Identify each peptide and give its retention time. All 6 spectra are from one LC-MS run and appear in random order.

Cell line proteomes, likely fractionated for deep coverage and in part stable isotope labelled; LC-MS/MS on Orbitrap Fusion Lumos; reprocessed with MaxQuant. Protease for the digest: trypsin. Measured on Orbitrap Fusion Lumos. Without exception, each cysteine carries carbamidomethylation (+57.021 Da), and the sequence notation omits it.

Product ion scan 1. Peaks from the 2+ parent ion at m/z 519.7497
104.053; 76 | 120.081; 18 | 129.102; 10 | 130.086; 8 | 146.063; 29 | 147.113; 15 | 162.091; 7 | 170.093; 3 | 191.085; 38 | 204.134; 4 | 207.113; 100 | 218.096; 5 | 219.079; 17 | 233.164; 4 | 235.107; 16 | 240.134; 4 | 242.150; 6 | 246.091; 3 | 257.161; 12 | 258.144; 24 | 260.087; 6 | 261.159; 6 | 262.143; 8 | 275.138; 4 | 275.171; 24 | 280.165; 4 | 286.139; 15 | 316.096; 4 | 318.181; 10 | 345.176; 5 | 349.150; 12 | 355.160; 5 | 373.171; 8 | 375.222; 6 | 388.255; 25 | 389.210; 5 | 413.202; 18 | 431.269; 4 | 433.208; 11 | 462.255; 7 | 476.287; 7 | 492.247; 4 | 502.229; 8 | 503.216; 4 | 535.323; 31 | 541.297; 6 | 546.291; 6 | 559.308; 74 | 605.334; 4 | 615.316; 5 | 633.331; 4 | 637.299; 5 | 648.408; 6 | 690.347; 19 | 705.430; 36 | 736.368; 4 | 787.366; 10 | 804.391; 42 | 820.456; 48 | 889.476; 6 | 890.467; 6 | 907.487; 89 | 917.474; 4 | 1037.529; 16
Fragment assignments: 147.113 (y1 +K), 375.222 (y3 +LD), 462.255 (y4 +S), 559.308 (y5 +P), 690.347 (y6 +M), 804.391 (y7 +N), 235.107 (b2 +SF), 349.150 (b3 +N), 129.102 (y1-H2O), 130.086 (y1-NH3), 541.297 (y5-H2O), 787.366 (y7-NH3), 207.113 (a2), 218.096 (int(NM-CO)), 246.091 (int(NM)), 413.202 (int(PSLD)), 104.053 (imm. M), 120.081 (imm. F)
Shortlist: {"SFNMPSLDK": "99%"}
tR = 9.6 min

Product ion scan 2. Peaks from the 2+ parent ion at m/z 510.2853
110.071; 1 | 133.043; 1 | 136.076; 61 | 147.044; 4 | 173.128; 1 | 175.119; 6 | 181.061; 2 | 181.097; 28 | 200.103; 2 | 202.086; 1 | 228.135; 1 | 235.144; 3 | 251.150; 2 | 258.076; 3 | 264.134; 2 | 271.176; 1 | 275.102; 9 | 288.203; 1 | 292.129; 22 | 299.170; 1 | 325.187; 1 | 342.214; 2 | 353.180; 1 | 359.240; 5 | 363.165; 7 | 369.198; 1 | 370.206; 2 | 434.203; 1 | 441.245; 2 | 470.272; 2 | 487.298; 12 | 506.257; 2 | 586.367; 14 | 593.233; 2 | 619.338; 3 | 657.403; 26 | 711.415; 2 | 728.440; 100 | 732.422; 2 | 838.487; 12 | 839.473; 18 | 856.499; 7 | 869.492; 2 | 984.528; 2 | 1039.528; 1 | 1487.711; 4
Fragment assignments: 175.119 (y1 +R), 288.203 (y2 +L), 359.240 (y3 +A), 487.298 (y4 +Q), 586.367 (y5 +V), 657.403 (y6 +A), 728.440 (y7 +A), 856.499 (y8 +Q), 292.129 (b2 +YQ), 363.165 (b3 +A), 434.203 (b4 +A), 271.176 (y2-NH3), 342.214 (y3-NH3), 470.272 (y4-NH3), 711.415 (y7-NH3), 839.473 (y8-NH3), 275.102 (b2-NH3), 264.134 (a2), 200.103 (int(QA)), 228.135 (int(VQ)), 299.170 (int(AVQ)), 370.206 (int(QAAV)), 136.076 (imm. Y)
Shortlist: {"YQAAVQALR": "99%"}
tR = 6.5 min

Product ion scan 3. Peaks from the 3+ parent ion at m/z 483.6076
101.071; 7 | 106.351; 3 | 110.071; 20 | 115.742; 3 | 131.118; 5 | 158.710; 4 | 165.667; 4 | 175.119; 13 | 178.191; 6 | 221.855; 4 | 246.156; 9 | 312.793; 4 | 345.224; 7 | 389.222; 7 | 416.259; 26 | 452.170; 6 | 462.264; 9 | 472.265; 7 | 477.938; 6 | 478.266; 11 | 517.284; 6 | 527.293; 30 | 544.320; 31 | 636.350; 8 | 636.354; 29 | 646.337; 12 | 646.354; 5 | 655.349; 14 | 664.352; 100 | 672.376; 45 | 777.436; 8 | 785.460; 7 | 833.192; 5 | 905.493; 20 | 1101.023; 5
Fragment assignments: 175.119 (y1 +R), 246.156 (y2 +A), 345.224 (y3 +V), 416.259 (y4 +A), 544.320 (y5 +Q), 672.376 (y6 +Q), 785.460 (y7 +L), 527.293 (b4), 664.352 (b5 +H), 777.436 (b6 +L), 389.222 (b6++), 905.493 (b7 +Q), 517.284 (b8++ +Q), 655.349 (y6-NH3), 646.337 (b5-H2O), 101.071 (a1), 636.354 (a5), 110.071 (imm. H)
Shortlist: {"QRLEHLQQAVAR": "99%"}
tR = 4.5 min

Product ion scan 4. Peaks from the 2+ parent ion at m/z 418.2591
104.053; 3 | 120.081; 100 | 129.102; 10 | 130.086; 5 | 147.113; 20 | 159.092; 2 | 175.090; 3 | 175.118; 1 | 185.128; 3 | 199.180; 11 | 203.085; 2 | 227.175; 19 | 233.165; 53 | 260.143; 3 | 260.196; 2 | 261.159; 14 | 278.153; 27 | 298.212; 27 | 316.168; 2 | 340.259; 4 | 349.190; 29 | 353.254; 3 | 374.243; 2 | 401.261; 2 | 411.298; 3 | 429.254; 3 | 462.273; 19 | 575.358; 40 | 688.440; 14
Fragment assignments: 147.113 (y1 +K), 278.153 (y2 +M), 349.190 (y3 +A), 462.273 (y4 +L), 575.358 (y5 +L), 688.440 (y6 +L), 261.159 (b2 +FL), 374.243 (b3 +L), 129.102 (y1-H2O), 130.086 (y1-NH3), 260.143 (y2-H2O), 233.165 (a2), 175.090 (int(AM-CO)), 185.128 (int(LA)), 199.180 (int(LL-CO)), 203.085 (int(AM)), 227.175 (int(LL)), 298.212 (int(LLA)), 316.168 (int(LAM)), 340.259 (int(LLL)), 411.298 (int(LLLA)), 429.254 (int(LLAM)), 104.053 (imm. M), 120.081 (imm. F)
Shortlist: {"FLLLAMK": "99%"}
tR = 12.7 min

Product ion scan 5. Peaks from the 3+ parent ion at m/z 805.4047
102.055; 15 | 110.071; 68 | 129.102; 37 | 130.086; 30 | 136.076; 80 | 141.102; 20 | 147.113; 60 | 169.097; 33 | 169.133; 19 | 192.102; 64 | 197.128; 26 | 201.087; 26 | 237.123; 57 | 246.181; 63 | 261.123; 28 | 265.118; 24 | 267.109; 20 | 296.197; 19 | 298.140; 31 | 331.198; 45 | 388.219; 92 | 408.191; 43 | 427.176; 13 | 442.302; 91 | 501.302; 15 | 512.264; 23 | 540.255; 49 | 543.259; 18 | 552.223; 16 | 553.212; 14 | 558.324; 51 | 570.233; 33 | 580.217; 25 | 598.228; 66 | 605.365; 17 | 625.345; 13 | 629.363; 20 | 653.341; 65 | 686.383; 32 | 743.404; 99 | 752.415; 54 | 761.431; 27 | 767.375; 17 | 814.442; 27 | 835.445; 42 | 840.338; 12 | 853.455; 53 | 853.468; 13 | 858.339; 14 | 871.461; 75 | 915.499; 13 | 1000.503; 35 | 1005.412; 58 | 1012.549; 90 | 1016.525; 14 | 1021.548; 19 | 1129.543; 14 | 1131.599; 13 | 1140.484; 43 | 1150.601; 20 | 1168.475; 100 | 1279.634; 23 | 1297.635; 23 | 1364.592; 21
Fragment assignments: 147.113 (y1 +K), 331.198 (y3 +PS), 388.219 (y4 +G), 501.302 (y5 +L), 558.324 (y6 +G), 629.363 (y7 +A), 686.383 (y8 +G), 743.404 (y9 +G), 814.442 (y10 +A), 871.461 (y11 +G), 1000.503 (y12 +E), 1129.543 (y13 +E), 1297.635 (y15 +PA), 265.118 (b2 +YT), 1016.525 (b9), 129.102 (y1-H2O), 130.086 (y1-NH3), 853.455 (y11-H2O), 1279.634 (y15-H2O), 237.123 (a2), 298.140 (int(PAE)), 540.255 (int(PAYAH)), 653.341 (int(PAYAHL)), 102.055 (imm. E), 110.071 (imm. H), 136.076 (imm. Y)
Shortlist: {"YTPAYAHLVTPAEEGAGGAGLGPSK": "99%"}
tR = 9.9 min

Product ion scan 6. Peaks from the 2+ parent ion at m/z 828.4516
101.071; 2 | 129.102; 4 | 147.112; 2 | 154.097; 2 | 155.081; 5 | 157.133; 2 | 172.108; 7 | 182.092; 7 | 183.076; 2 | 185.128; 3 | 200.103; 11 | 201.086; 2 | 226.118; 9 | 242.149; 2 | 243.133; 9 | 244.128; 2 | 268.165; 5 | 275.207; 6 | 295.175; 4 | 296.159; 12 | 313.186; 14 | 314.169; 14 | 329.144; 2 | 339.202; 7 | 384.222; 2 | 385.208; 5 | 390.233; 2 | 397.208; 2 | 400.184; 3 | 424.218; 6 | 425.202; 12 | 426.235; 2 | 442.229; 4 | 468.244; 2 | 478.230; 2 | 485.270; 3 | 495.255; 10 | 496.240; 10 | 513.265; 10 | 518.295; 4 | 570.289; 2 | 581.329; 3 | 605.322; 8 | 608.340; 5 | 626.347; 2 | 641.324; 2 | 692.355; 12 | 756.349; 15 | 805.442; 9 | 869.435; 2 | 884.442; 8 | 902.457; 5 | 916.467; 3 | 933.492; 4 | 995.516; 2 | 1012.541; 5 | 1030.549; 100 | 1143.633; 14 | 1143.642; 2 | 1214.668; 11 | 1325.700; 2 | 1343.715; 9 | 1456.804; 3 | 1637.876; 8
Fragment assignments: 147.112 (y1 +K), 275.207 (y2 +K), 390.233 (y3 +D), 518.295 (y5 +GA), 605.322 (y6 +S), 692.355 (y7 +S), 805.442 (y8 +L), 933.492 (y9 +Q), 1030.549 (y10 +P), 1143.633 (y11 +L), 1214.668 (y12 +A), 1343.715 (y13 +E), 1456.804 (y14 +L), 200.103 (b2 +QA), 313.186 (b3 +L), 442.229 (b4 +E), 513.265 (b5 +A), 626.347 (b6 +L), 129.102 (y1-H2O), 916.467 (y9-NH3), 1012.541 (y10-H2O), 1325.700 (y13-H2O), 182.092 (b2-H2O), 183.076 (b2-NH3), 295.175 (b3-H2O), 296.159 (b3-NH3), 424.218 (b4-H2O), 425.202 (b4-NH3), 495.255 (b5-H2O), 496.240 (b5-NH3), 608.340 (b6-H2O), 101.071 (a1), 172.108 (a2), 485.270 (a5), 157.133 (int(AL-CO)), 185.128 (int(AL)), 201.086 (int(EA)), 226.118 (int(PQ)), 242.149 (int(QL)), 243.133 (int(LE)), 244.128 (int(DK)), 314.169 (int(ALE)), 339.202 (int(LPQ)), 385.208 (int(ALEA)), 426.235 (int(PQLS)), 570.289 (int(PQLSSG))
Shortlist: {"QALEALPQLSSGADKK": "99%"}
tR = 8.4 min